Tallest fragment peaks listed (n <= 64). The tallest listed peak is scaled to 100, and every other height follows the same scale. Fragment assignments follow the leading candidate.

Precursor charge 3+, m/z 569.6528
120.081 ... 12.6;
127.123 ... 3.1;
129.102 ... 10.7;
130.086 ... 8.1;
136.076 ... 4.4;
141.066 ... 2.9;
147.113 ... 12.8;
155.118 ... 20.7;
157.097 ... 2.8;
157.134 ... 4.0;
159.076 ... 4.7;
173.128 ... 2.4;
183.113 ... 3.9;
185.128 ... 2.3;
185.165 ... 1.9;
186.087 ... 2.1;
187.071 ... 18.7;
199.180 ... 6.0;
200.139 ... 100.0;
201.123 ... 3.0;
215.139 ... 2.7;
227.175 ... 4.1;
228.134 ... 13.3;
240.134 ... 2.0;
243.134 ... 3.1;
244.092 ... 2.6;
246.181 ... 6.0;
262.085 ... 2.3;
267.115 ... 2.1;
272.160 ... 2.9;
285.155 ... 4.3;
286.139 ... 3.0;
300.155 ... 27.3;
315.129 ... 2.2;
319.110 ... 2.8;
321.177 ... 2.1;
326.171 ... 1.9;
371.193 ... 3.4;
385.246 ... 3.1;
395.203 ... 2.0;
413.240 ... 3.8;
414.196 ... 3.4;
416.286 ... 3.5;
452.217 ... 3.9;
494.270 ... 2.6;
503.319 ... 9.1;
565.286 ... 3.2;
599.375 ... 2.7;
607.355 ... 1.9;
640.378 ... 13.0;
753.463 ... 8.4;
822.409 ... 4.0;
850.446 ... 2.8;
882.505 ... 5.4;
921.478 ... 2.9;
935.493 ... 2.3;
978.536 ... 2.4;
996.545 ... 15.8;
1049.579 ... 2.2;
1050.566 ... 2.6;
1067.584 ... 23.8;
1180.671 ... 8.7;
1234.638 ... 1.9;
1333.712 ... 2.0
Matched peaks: 147.113 (y1 +K), 246.181 (y2 +V), 416.286 (y4 +GL), 503.319 (y5 +S), 753.463 (y7 +LH), 882.505 (y8 +E), 996.545 (y9 +N), 1180.671 (y11 +LA), 228.134 (b2 +[Carbamidomethyl]-AV), 285.155 (b3 +G), 414.196 (b4 +E), 1067.584 (b10), 129.102 (y1-H2O), 130.086 (y1-NH3), 978.536 (y9-H2O), 200.139 (a2), 157.097 (int(VG)), 157.134 (int(LA-CO)), 159.076 (int(GE-CO)), 185.128 (int(LA)), 186.087 (int(AN)), 187.071 (int(GE)), 199.180 (int(LL-CO)), 215.139 (int(EL-CO)), 227.175 (int(LL)), 243.134 (int(EL)), 244.092 (int(NE)), 286.139 (int(VGE)), 300.155 (int(GEL)), 315.129 (int(ANE)), 395.203 (int(LHSG)), 413.240 (int(GELL))
Ranking:
1) [Carbamidomethyl]-AVGELLANELHSGLVK - 70%
Observed mass: 1705.937 Da

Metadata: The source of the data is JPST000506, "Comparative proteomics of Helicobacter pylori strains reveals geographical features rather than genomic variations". enzyme=trypsin.